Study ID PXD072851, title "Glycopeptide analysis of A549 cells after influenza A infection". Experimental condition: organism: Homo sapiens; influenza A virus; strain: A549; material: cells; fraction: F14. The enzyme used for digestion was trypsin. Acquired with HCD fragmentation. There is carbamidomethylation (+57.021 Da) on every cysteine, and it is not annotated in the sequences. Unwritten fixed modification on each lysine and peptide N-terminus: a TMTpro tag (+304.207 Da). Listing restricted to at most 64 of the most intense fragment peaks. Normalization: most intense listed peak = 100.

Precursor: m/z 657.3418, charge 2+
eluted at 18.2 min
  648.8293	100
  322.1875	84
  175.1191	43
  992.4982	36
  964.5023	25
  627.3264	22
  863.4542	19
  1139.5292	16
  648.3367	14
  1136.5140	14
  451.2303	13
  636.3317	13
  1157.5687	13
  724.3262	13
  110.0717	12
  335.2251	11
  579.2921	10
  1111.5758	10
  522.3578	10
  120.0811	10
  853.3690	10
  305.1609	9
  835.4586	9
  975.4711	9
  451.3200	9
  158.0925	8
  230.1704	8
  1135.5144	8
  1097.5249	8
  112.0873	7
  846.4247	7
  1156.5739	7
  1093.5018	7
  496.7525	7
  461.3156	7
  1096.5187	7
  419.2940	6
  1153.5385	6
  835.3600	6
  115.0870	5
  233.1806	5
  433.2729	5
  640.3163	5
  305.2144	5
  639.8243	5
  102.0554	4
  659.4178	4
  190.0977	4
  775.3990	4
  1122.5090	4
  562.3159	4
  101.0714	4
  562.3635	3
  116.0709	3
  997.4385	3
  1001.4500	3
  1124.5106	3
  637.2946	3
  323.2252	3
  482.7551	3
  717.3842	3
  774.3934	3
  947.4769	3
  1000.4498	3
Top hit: RESGEEFR
Chance of being right: 99%
Mods: only the fixed ones; Precursor mass error: -0.4 ppm; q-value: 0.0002; From protein: Alpha-2-macroglobulin receptor-associated protein (LRPAP1, P30533); Stretches of unproven order: G4-E5
Peak assignments: 102.0554 (imm. E); 112.0873 (imm. R-NH3); 120.0811 (imm. F); 158.0925 (y1-NH3); 175.1191 (y1); 305.1609 (y2-NH3); 305.2144 (cleaved tag); 322.1875 (y2); 451.2303 (y3); 461.3156 (b1); 496.7525 (b6^2); 562.3635 (a2); 637.2946 (y5); 648.3367 (prec-H2O^2); 648.8293 (prec-NH3^2); 717.3842 (b4-NH3); 724.3262 (y6); 835.3600 (y7-H2O); 835.4586 (a5); 846.4247 (b5-NH3); 853.3690 (y7); 863.4542 (b5); 964.5023 (a6); 975.4711 (b6-NH3); 992.4982 (b6)